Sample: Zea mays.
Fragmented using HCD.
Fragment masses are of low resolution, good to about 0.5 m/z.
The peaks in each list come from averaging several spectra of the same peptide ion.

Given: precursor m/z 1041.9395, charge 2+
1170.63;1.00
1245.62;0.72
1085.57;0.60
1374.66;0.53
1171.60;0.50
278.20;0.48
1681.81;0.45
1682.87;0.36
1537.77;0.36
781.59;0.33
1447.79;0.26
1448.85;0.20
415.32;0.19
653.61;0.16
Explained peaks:
mz,ion
278.20,y2
781.59,y7
1085.57,y10
1245.62,y11
1374.66,y12
1537.77,y13
1681.81,y15
1682.87,y15 iso1
Interpretation: NTWGSYEC[Carbamidomethyl]GC[Carbamidomethyl]SGGLLYMK - 90%
PTMs: carbamidomethylation on C8 and carbamidomethylation on C10
Calculated mass: 2081.8645 Da